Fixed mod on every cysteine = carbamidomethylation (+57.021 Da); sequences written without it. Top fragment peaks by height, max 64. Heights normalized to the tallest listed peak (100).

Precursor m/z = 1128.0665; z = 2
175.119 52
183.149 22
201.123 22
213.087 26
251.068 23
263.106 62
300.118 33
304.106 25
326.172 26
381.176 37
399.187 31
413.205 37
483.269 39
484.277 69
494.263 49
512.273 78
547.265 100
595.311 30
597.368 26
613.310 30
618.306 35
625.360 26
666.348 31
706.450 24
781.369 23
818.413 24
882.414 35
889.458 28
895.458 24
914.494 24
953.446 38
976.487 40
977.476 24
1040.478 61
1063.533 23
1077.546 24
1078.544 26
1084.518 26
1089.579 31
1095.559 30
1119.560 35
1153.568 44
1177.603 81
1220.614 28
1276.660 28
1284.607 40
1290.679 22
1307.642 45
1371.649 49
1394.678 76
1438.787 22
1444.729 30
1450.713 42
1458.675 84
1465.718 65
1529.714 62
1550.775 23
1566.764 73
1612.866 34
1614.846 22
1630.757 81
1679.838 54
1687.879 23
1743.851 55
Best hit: LPDSVLTASSMLSATYAPGM[Oxidation]AR (45%) or IPDSVLTASSMLSATYAPGM[Oxidation]AR (45%)
I/L variants: identical fragment masses.
Precursor neutral mass: 2254.118 Da
Peaks accounted for (best match):
y5 547.265
y14 1458.675
y16 1630.757
b5 512.273
y14-CH4SO 1394.678
y16-CH4SO 1566.764
a5 484.277
y15-CH4SO 1465.718
y15 1529.714
y10 1040.478
y17 1743.851
y17-CH4SO 1679.838
y1 175.119
b5-H2O 494.263
y13 1371.649
y13-CH4SO 1307.642
y11 1153.568
y12 1284.607
y10-CH4SO 976.487
y5-CH4SO 483.269
y9 953.446
b4 413.205
precursor-NH3^2 1119.560
y8 882.414
y6 618.306
internal-PDS 300.118
internal-PDSV 399.187
y11-CH4SO 1089.579
y12-CH4SO 1220.614
y9-CH4SO 889.458
b6 625.360
b3 326.172
internal-PD 213.087
y8-CH4SO 818.413
y7 781.369
internal-LS 201.123
a2 183.149

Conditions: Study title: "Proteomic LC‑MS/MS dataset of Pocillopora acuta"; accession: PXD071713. This sample is of Pocillopora acuta origin. The sample: material: whole larvae (pool of 10); time: planula larva. Digestion: trypsin. Measured on Q Exactive HF (HCD).